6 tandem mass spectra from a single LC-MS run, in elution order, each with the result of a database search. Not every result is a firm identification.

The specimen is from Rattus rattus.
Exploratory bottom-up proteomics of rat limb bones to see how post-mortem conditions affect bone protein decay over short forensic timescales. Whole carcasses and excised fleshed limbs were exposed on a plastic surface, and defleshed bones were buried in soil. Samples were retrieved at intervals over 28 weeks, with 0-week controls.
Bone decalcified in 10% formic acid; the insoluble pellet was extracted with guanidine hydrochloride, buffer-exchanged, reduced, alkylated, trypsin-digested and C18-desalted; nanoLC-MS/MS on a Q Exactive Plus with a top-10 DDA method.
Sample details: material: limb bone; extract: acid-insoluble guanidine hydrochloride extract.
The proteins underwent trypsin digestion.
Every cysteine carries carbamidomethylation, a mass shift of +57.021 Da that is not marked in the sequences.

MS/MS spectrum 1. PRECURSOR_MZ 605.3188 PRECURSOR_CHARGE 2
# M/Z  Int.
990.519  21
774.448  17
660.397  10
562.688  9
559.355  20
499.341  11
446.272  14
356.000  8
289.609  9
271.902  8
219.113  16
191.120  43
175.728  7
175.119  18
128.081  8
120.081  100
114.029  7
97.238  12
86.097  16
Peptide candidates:
1) AFSENTLASIR isolated at M+1 [very strong, 99%]
From protein: Coagulation factor VII (F7, Q8K3U6)
Order taken from the database: A1-F2, S3-E4, A8-I10
Assigned peaks:
86.097  Imm-L/I
120.081  Imm-F
175.119  y(1)
191.120  a(2)
219.113  b(2)
446.272  y(4)
559.355  y(5)
660.397  y(6)
774.448  y(7)
990.519  y(9)

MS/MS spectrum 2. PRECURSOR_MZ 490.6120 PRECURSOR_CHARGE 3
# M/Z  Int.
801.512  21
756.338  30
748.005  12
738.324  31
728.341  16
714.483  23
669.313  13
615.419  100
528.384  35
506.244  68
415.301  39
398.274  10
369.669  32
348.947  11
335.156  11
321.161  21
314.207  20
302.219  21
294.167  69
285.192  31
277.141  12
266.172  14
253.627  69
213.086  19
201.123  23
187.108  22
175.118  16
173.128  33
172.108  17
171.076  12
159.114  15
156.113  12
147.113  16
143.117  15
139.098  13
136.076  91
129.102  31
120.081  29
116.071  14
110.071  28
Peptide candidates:
1) RHPDYSVSLLLR[+14.0157] [moderate, 75%]
Assigned peaks:
110.071  Imm-H
136.076  Imm-Y
172.108  y(1)-NH3
173.128  internal-SL-CO
187.108  b(3)-H2O++
201.123  internal-SL
213.086  internal-PD
253.627  b(4)++
266.172  a(2)
277.141  b(2)-NH3
285.192  y(2)-NH3
294.167  b(2)
302.219  y(2)
314.207  internal-SLL
335.156  b(5)++
369.669  b(6)-H2O++
398.274  y(3)-NH3
415.301  y(3)
506.244  b(4)
528.384  y(4)
615.419  y(5)
669.313  b(5)
714.483  y(6)
728.341  a(6)
738.324  b(6)-H2O
756.338  b(6)
801.512  y(7)

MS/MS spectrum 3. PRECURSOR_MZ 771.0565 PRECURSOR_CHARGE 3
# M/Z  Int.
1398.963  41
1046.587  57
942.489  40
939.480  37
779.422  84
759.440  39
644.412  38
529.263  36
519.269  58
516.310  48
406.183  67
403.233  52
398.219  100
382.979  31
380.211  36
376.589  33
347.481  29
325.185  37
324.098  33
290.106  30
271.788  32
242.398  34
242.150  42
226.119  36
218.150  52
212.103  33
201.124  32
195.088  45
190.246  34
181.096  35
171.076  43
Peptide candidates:
1) FIHGPNLYCYSSIDKLNAAK [strong, 90%]
From protein: Hemopexin (Hpx, P20059)
Order taken from the database: F1-H3, G4-L7, C9-Y10, S11-I13, N17-A18, A19-K20
Assigned peaks:
195.088  internal-HG
201.124  y(2)-NH3
212.103  internal-PN
218.150  y(2)
380.211  b(3)-H2O
398.219  b(3)
403.233  y(4)
406.183  internal-HGPN
516.310  y(5)
644.412  y(6)
759.440  y(7)
779.422  b(7)
942.489  b(8)
1046.587  y(10)

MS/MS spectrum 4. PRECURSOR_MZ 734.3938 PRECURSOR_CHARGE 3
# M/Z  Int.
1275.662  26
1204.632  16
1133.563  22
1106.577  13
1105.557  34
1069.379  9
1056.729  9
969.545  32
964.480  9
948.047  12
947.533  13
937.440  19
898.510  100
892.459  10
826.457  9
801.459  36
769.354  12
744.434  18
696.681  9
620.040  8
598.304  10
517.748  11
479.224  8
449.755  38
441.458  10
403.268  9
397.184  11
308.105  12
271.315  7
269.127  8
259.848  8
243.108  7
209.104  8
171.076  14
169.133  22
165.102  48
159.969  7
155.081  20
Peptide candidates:
1) FCGTFRPAPVVAPGNQVTLR[+14.0157] [strong, 85%]
From protein: Procollagen C-endopeptidase enhancer 1 (Pcolce, O08628)
Order taken from the database: F1-C2, G3-R6, P7-A8, N15-V17, T18-R20
Assigned peaks:
155.081  internal-PG
243.108  internal-NQ
308.105  b(2)
397.184  internal-PGNQ
403.268  y(3)
449.755  y(8)++
517.748  b(9)++
744.434  y(6)
769.354  b(6)
801.459  y(7)
898.510  y(8)
937.440  b(8)
947.533  y(18)++
969.545  y(9)
1105.557  a(10)
1133.563  b(10)

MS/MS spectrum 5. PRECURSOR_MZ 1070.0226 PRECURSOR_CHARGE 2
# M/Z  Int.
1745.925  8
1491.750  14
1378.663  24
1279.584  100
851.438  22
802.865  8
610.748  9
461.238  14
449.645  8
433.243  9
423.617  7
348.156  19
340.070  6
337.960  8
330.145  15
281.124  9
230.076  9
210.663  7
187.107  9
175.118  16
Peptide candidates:
1) SVNPSYLVPESDYSNNVVR [strong, 90%]
From protein: Protein-lysine 6-oxidase (Lox, P16636)
Order taken from the database: S1-V2, N3-Y6, P9-D12, Y13-V18
Assigned peaks:
175.118  y(1)
187.107  b(2)
330.145  internal-PSY-H2O
348.156  internal-PSY
461.238  internal-PSYL
851.438  y(7)
1279.584  y(11)
1378.663  y(12)
1491.750  y(13)

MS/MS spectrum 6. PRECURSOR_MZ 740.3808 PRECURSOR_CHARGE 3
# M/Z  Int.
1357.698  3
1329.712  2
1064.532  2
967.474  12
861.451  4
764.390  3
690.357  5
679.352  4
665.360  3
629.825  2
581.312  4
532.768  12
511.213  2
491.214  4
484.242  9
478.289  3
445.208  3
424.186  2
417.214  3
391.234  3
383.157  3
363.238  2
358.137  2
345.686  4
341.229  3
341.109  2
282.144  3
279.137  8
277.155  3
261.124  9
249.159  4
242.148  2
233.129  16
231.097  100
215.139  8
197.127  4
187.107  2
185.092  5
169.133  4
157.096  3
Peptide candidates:
1) AIRHPDYNPPPVIQNDIM[+15.9949]L [strong, 90%]
Order taken from the database: A1-R3, P5-D6, Y7-N8, I13-I17, M18-L19
Assigned peaks:
215.139  y(2)-CH4SO
279.137  y(2)
341.229  b(3)
345.686  b(6)++
358.137  internal-QND
391.234  internal-PPPV
478.289  b(4)
484.242  b(8)++
532.768  b(9)++
629.825  b(11)++
679.352  b(12)++
967.474  b(8)
1064.532  b(9)
1329.712  a(12)
1357.698  b(12)